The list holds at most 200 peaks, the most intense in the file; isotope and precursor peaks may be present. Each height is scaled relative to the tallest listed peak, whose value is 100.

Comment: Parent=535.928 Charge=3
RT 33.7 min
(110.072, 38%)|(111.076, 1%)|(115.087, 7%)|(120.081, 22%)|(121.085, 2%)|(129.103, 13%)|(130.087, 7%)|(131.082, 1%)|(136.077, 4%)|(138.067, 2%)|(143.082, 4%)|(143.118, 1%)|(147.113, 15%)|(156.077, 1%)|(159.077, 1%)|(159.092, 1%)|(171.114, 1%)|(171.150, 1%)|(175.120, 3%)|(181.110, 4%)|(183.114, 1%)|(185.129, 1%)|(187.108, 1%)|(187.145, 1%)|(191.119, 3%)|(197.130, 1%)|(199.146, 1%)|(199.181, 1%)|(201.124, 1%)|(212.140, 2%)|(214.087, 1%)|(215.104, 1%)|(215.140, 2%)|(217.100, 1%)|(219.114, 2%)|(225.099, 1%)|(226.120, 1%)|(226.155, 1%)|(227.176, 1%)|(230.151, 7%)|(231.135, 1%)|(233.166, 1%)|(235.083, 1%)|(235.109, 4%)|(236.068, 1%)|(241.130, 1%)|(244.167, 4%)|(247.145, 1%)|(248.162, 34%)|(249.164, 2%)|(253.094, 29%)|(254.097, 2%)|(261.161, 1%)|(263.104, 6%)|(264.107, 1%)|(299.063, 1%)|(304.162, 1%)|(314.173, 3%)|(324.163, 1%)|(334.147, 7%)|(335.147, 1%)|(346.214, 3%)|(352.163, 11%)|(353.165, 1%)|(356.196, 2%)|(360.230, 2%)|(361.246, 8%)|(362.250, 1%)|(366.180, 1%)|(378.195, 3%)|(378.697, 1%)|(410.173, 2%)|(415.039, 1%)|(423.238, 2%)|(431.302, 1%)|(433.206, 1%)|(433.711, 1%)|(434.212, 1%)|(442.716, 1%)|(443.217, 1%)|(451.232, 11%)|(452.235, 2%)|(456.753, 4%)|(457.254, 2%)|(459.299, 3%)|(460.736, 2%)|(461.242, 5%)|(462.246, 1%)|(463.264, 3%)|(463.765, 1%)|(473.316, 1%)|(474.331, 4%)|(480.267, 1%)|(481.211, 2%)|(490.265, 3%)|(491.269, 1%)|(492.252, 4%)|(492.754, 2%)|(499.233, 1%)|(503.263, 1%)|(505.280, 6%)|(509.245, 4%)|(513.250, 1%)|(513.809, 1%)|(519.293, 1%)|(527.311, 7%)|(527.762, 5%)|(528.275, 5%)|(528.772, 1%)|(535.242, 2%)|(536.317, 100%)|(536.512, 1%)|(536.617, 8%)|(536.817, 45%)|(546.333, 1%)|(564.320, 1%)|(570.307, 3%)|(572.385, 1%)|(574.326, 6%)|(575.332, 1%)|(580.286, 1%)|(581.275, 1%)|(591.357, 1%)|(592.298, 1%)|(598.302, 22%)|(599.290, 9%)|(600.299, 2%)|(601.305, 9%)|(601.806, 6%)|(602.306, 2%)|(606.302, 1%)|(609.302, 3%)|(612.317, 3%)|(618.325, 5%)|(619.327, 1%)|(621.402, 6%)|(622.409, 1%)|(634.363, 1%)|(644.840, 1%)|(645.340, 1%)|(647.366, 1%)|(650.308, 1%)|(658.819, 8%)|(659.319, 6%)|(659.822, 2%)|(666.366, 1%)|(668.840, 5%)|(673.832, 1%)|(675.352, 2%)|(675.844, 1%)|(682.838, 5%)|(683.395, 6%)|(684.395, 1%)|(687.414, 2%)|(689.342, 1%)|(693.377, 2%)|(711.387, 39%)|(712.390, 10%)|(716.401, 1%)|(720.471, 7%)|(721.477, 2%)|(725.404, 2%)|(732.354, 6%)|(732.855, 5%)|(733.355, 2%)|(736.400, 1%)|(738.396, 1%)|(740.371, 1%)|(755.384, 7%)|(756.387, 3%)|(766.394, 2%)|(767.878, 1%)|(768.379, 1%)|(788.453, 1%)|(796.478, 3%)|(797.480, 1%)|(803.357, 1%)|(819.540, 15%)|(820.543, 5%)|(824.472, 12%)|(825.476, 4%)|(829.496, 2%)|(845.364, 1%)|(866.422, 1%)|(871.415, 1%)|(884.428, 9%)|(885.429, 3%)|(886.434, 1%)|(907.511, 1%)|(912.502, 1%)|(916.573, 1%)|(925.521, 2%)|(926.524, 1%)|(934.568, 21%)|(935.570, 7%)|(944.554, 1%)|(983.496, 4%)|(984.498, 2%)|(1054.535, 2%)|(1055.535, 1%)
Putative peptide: AAFDFAVEHQSLDR (confidence 0.99)
Modifications: none; Calculated monoisotopic mass: 1604.7583 Da; Share of listed intensity explained: 22%; Backbone bonds with an ion: 11 of 13; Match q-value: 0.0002; Precursor neutral mass: 1604.762 Da
Peak assignments: 110.07: immonium H; 111.08: immonium H M+1; 115.09: a2; 120.08: immonium F; 121.09: immonium F M+1; 143.08: b2; 175.12: y1; 366.18: internal VEH; 378.20: y6(2+); 378.70: y6(2+) M+1; 410.17: internal FDF; 433.71: y7-H2O(2+); 434.21: y7-H2O(2+) M+1; 442.72: y7(2+); 443.22: y7(2+) M+1; 481.21: internal AFDF; 490.27: y4; 491.27: y4 M+1; 492.25: y8(2+); 492.75: y8(2+) M+1; 592.30: y10-H2O(2+); 601.31: y10(2+); 601.81: y10(2+) M+1; 602.31: y10(2+) M+2; 618.33: y5; 619.33: y5 M+1; 650.31: b12-NH3(2+); 658.82: b12(2+); 659.32: b12(2+) M+1; 659.82: b12(2+) M+2; 732.35: y12(2+); 732.86: y12(2+) M+1; 733.36: y12(2+) M+2; 755.38: y6; 756.39: y6 M+1; 767.88: y13(2+); 768.38: y13(2+) M+1; 866.42: y7-H2O; 884.43: y7; 885.43: y7 M+1; 886.43: y7 M+2; 983.50: y8; 984.50: y8 M+1; 1054.54: y9; 1055.54: y9 M+1
Likely interfering peptide: HDVVFLITK (2+, m/z 536.32): 147.11: y1; 248.16: y2; 253.09: b2; 352.16: b3; 361.25: y3; 451.23: b4; 474.33: y4; 598.30: b5; 621.40: y5; 711.39: b6; 720.47: y6; 819.54: y7; 824.47: b7; 925.52: b8; 934.57: y8

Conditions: The proteins underwent trypsin digestion. The mass spectrometer used was Orbitrap Fusion Lumos, with HCD as the fragmentation method.